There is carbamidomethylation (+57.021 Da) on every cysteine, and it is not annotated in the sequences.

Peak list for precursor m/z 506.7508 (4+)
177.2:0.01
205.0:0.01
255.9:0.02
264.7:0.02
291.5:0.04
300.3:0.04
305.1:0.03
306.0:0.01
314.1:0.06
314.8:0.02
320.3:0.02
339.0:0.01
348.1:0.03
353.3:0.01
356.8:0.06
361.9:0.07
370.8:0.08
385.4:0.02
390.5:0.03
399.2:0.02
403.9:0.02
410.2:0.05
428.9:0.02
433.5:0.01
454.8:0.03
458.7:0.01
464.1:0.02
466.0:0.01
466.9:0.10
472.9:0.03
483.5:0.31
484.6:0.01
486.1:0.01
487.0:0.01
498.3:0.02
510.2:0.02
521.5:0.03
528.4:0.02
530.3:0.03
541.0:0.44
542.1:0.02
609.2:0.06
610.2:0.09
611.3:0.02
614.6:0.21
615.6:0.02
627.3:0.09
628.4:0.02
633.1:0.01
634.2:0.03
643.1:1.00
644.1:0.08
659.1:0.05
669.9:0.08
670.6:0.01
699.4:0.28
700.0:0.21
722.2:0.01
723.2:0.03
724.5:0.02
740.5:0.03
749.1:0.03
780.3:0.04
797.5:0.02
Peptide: QM(ox)HDVLGFDGVRPAYFR
P(correct): 99%
Chemical formula: C91H134N26O25S
Theoretical neutral mass: 2022.9734 Da
Mass error: +0.3 ppm
Bonds covered: 6 of 16
Precursor neutral mass: 2022.974 Da
Order taken from the database: Q1-D4, G10-R17
Fragment ions:
466.9	y12³⁺
472.9	b8²⁺
483.5	y8²⁺
510.2	b4-H2O
528.4	b4
530.3	b9²⁺
541.0	y9²⁺
609.2	b5-H2O
610.2	b5-NH3
611.3	b5-NH3+i
614.6	y10²⁺
627.3	b5
628.4	b5+i
643.1	y11²⁺
699.4	y12²⁺
749.1	y13²⁺

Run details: Sample source (organism): Verticillium longisporum. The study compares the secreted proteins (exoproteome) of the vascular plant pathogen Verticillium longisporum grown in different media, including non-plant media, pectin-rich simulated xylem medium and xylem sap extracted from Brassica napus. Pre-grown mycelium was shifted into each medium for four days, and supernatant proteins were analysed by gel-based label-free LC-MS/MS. Conditions of this sample: strain: Vl43; material: culture supernatant (exoproteome); medium: simulated xylem medium; time: 4 days in test medium after 4 days pre-culture. Enzyme: trypsin. How were the spectra acquired? On LTQ Orbitrap Velos, using CID. Fragment m/z values are accurate only to about 0.5.